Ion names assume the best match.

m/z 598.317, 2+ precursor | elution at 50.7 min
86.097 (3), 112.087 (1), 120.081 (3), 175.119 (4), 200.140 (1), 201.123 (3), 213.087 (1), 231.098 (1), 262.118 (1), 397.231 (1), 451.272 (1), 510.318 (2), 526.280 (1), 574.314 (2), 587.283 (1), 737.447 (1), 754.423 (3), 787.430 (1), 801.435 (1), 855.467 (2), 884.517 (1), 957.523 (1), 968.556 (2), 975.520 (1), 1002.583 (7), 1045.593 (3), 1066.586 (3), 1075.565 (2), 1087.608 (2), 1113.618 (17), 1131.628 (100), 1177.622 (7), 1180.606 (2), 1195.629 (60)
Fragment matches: 86.10 imm. L/I, 112.09 imm. R-NH3, 120.08 imm. F, 175.12 y1, 213.09 b2-H2O, 231.10 b2, 574.31 y4-NH3, 587.28 b5-H2O, 801.44 y6-NH3, 1002.58 y8-CH4SO, 1066.59 y8, 1195.63 precursor
Leading candidate: ETFNIIM[+15.9949]RR
Certainty: 90%
Monoisotopic mass: 1194.6179 Da | Share of listed intensity explained: 36% | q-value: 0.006 | Organism: Homo sapiens | Neutral mass: 1194.619 Da

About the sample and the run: The specimen is from Homo sapiens. Recorded for this sample: extract: MHC class I immunoprecipitated peptides. Measurement was carried out with no protease digestion. Acquired on orbitrap.